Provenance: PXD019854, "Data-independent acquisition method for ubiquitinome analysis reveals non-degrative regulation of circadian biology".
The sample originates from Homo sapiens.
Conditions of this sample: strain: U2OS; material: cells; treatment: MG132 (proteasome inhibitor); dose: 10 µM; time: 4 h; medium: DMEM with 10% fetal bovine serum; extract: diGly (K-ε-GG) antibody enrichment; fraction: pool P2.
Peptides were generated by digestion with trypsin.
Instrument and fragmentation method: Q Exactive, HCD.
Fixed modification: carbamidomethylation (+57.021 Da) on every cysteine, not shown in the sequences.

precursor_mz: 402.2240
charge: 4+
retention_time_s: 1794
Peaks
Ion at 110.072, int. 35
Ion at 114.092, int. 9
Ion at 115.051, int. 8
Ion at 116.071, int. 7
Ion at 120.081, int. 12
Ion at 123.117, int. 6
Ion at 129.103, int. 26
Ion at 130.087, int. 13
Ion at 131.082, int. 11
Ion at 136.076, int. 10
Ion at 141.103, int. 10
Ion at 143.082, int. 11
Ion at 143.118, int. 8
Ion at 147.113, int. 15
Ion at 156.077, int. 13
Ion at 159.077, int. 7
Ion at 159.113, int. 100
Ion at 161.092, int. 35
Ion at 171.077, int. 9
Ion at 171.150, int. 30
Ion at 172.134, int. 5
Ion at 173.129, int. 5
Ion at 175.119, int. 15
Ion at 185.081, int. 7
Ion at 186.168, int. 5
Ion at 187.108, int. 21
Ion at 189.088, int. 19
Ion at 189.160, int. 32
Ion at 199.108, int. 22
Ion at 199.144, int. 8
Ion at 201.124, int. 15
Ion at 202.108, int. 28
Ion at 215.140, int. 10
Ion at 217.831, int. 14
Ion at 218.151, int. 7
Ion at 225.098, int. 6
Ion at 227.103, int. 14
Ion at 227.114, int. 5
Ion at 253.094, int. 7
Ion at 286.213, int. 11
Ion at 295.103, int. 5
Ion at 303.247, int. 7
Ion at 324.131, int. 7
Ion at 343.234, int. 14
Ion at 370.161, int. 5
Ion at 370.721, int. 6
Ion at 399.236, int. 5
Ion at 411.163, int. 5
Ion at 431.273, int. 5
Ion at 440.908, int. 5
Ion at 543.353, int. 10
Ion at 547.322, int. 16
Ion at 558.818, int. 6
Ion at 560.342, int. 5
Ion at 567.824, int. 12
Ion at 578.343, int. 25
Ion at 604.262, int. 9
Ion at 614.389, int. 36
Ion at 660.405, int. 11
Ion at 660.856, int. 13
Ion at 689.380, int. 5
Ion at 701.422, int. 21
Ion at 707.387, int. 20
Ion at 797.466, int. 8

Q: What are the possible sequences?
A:
  VSVADHSLHLSK(gg)AK (prob. 0.99)

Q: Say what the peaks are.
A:
110.07	immonium H
129.10	y(1)-H2O
130.09	y(1)-NH3
147.11	y(1)
159.11	a(2)
187.11	b(2)
201.12	y(2)-NH3
218.15	y(2)
324.13	int. ADH
399.24	y(6)++
411.16	int. ADHS
440.91	y(11)+++
547.32	y(4)
558.82	y(9)-H2O++
567.82	y(9)++
660.41	y(5)
660.86	y(11)++
797.47	y(6)